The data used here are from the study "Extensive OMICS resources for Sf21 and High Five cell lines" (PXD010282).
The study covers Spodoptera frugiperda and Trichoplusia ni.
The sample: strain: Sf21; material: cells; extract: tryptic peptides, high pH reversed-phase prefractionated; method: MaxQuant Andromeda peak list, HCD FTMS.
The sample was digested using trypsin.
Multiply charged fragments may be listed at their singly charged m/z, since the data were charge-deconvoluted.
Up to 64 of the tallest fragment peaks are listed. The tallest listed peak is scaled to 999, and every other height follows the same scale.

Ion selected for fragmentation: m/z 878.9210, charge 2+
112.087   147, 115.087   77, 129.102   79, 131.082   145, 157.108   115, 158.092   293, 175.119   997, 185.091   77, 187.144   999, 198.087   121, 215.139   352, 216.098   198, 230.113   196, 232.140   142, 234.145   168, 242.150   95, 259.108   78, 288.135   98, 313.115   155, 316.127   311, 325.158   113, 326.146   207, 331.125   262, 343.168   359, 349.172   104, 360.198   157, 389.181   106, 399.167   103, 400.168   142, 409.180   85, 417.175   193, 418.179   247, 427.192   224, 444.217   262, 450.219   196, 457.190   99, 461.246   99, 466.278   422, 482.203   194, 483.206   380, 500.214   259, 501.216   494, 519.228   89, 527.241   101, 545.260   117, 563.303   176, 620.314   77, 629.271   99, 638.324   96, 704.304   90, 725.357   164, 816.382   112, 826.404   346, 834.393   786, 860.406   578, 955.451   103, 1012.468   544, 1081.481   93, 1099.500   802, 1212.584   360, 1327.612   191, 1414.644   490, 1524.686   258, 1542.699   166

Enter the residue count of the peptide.
It has 16 residues.

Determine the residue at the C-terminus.
Arginine, symbol R.

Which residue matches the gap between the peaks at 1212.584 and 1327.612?
The spacing of 115.028 matches aspartate (D), whose residue mass is 115.027.

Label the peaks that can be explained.
175.119: y1
466.278: y3
638.324: y5
725.357: y6
826.404: y7
955.451: y8
1012.468: y9
1099.500: y10
1212.584: y11
1327.612: y12
1414.644: y13
1542.699: y14
215.139: b2
545.260: b5
157.108: y1-H2O
158.092: y1-NH3
620.314: y5-H2O
1081.481: y10-H2O
1524.686: y14-H2O
527.241: b5-H2O
187.144: a2
198.087: int. QS-H2O
216.098: int. QS
242.150: int. LQ
313.115: int. QSD-H2O
331.125: int. QSD
112.087: Imm-R-NH3

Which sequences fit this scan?
TLQSDLSGETSGDYKR, firm, 99%

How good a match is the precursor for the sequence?
With a calculated m/z of 878.9210, the error comes to 0.0 ppm.

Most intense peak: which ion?
m/z 187.144, ion a2, the first 2 residues (TL), charge 1+, minus CO.

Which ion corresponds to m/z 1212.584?
m/z: 1212.584 | Ion: y11 | Description: the last 11 residues (LSGETSGDYKR), charge 1+

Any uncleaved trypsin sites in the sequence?
Yes, 1; the enzyme did not cut after K15.